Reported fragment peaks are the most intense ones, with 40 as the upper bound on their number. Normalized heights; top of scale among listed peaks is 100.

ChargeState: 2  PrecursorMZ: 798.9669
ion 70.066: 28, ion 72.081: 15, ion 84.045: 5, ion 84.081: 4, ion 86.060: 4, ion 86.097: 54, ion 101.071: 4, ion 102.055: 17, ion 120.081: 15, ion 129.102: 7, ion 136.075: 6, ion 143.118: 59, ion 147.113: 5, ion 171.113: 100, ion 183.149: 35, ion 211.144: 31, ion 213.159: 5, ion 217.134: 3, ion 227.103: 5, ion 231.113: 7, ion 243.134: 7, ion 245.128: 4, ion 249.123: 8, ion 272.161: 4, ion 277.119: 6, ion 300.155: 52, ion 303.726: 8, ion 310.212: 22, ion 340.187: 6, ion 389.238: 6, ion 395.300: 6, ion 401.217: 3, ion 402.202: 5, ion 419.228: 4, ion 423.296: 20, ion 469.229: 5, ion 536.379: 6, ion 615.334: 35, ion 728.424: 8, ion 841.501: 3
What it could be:
1) GLEFPIVILPELEK - 99%
Mods: none
Molecular formula: C77H125N15O21
Share of listed intensity explained: 92%
Bonds covered: 7 of 13
Source protein: ATP-dependent helicase/nuclease subunit A (addA, A0ABN9YQK8)
Location: 846-859
Species: Fructobacillus tropaeoli
Precursor neutral mass: 1595.919 Da
Fragment annotation: 171.113 is b2, 143.118 is a2, 86.097 is immonium L/I, 300.155 is b3, 183.149 is internal PI-CO, 615.334 is y5, 211.144 is internal PI, 70.066 is immonium P, 310.212 is internal PIV, 423.296 is internal PIVI, 102.055 is immonium E, 72.081 is immonium V, 120.081 is immonium F, 728.424 is y6, 249.123 is internal EF-CO, 243.134 is internal LE, 129.102 is y1-H2O, 536.379 is internal PIVIL, 340.187 is internal LPE, 277.119 is internal EF, 389.238 is y3, 84.045 is immonium E-H2O, 227.103 is internal PE, 469.229 is internal PELE, 147.113 is y1, 213.159 is internal IV, 245.128 is internal FP, 84.081 is immonium K-NH3, 272.161 is a3, 841.501 is y7, 217.134 is internal FP-CO

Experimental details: The material is from Fructobacillus tropaeoli. Conditions of this sample: strain: CRL 2034; material: cell-free extract; medium: MRSf; time: 24 h growth; extract: size-exclusion chromatography selenium peak fraction, trypsin digest. The digesting enzyme was trypsin. MS2 spectra: HCD, acquired on Q Exactive HF.